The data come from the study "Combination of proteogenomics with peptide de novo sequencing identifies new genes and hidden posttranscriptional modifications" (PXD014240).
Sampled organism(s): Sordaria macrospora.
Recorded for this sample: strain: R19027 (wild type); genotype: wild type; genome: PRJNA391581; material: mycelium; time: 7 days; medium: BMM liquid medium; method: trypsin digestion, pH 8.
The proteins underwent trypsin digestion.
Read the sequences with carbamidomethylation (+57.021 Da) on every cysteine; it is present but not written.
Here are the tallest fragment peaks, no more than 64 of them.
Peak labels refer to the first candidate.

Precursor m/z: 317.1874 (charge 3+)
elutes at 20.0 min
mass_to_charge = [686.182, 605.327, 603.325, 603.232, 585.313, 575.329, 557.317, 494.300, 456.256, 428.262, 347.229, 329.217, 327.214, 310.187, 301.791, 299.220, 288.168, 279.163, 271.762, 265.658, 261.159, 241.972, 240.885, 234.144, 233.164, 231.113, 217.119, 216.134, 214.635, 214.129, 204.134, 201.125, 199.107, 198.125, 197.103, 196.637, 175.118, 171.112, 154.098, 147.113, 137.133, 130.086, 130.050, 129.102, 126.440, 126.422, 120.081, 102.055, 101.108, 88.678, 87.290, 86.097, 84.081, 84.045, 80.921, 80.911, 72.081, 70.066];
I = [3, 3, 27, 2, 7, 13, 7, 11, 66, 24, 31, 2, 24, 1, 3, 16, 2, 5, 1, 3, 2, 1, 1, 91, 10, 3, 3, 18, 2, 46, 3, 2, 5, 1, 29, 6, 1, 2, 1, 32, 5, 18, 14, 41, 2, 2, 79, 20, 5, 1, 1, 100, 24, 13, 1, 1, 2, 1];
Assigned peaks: y1 +K = 147.113, y2 +S = 234.144, y3 +I = 347.229, y4 +F = 494.300, b2 +GR = 214.129, b3 +L = 327.214, b4 +E = 456.256, b5 +F = 603.325, y1-H2O = 129.102, y1-NH3 = 130.086, y2-H2O = 216.134, y2-NH3 = 217.119, y3-H2O = 329.217, y5-H2O = 605.327, b2-NH3 = 197.103, b3-NH3 = 310.187, b5-H2O = 585.313, a3 = 299.220, a4 = 428.262, a5 = 575.329, internal IS = 201.125, internal FI-CO = 233.164, internal FI = 261.159, imm(E-H2O) = 84.045, imm(K-NH3) = 84.081, imm(L/I) = 86.097, imm(K) = 101.108, imm(E) = 102.055, imm(F) = 120.081
Proposed sequence: GRLEFISK
Confidence: almost certain, 99%
Modifications: none
Chemical formula: C43H72N12O12
Precursor error: +1.2 ppm
Matched intensity: 90%
Bonds covered: 6 of 7
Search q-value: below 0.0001
Protein: Prefoldin subunit 6 (SMACR_07469, A0A8S8ZHB4)
Position in protein: 78-85
Taxon: Sordaria macrospora